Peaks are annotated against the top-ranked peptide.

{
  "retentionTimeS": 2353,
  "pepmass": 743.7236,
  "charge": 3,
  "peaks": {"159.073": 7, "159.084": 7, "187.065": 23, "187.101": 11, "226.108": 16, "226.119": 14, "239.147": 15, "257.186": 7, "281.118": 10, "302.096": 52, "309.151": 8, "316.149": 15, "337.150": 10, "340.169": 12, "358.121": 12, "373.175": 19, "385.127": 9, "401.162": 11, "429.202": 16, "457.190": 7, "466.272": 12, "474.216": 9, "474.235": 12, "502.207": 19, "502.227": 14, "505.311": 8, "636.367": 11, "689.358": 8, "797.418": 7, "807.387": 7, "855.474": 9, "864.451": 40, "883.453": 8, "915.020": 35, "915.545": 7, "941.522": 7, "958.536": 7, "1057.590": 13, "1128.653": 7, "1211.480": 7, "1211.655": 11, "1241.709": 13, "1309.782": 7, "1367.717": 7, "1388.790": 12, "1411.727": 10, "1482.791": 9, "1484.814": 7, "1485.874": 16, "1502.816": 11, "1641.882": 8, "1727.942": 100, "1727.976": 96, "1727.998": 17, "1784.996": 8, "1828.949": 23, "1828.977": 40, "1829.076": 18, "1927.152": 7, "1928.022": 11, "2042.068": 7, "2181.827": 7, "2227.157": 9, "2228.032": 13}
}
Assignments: 159.07 is a(2), 187.07 is b(2), 226.12 is PQ internal, 302.10 is b(3), 316.15 is DVT internal, 373.18 is a(4), 401.16 is b(4), 474.22 is a(5), 502.21 is b(5), 689.36 is y(7), 855.47 is y(16)-H2O++, 864.45 is y(16)++, 883.45 is b(17)-H2O++, 915.02 is y(17)++, 941.52 is y(9)-NH3, 958.54 is y(9), 1057.59 is y(10), 1128.65 is y(11), 1241.71 is y(12), 1367.72 is b(13)-NH3, 1388.79 is y(13), 1484.81 is y(14)-H2O, 1502.82 is y(14), 1727.94 is y(16), 1828.98 is y(17), 1928.02 is y(18)
First choice: GEDVTPQNFLAVLRGDAEAVK (99%)
Modified residues: none; Molecular formula: C97H157N27O33; Calculated monoisotopic mass: 2228.1437 Da; Mass error: +2.4 ppm; Cleavages seen: 11 of 20; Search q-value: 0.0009; Protein: Legumain (LGMN, Q99538); Taxon: Homo sapiens; Observed mass: 2228.149 Da; Stretches of unproven order: G1-E2, P6-Q7, L13-R14, G15-K21

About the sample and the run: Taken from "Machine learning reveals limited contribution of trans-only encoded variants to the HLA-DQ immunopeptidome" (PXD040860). This one is from Homo sapiens. These are peptides measured without any protease digest. Source instrument: TripleTOF 5600.